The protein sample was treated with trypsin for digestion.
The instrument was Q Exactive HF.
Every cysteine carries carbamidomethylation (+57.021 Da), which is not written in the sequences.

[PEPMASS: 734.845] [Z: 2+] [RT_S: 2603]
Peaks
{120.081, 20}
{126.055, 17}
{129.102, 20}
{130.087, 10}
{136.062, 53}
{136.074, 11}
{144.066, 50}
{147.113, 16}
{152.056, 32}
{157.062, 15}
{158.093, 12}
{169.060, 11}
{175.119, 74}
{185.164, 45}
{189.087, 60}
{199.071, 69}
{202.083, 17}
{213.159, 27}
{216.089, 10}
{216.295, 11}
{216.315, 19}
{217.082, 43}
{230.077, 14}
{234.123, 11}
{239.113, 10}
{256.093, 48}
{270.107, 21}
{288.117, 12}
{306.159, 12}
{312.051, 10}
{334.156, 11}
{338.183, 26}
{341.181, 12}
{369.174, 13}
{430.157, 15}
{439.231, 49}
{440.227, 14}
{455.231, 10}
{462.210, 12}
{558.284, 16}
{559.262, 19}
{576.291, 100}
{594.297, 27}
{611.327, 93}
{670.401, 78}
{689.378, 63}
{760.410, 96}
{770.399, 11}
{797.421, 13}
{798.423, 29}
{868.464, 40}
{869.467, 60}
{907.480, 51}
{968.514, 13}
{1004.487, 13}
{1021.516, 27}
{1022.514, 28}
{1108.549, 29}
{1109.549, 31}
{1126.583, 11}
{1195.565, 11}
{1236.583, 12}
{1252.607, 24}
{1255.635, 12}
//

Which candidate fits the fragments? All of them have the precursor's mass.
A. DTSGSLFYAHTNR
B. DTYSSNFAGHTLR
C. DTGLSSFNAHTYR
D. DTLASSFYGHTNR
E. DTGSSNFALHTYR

Best fit: E
Matched b and y ions: 5 for A, 3 for B, 7 for C, 3 for D and 11 for E.

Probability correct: 99%
Ion assignments:
| m/z | ion |
|---|---|
| 576.291 | y4 |
| 760.410 | y6 |
| 175.119 | y1 |
| 199.071 | b2-H2O |
| 689.378 | y5 |
| 189.087 | a2 |
| 907.480 | y7 |
| 439.231 | y3 |
| 256.093 | b3-H2O |
| 217.082 | b2 |
| 1109.549 | y9 isotope |
| 1108.549 | y9 |
| 1022.514 | y8 isotope |
| 1021.516 | y8 |
| 338.183 | y2 |
| 1252.607 | y11 |
| 120.081 | immonium F |
| 559.262 | y4-NH3 |
| 202.083 | SN internal |
| 558.284 | y4-H2O |
| 430.157 | b5-H2O |
| 1004.487 | y8-NH3 |
| 158.093 | y1-NH3 |
| 136.074 | immonium Y |
| 239.113 | HT internal |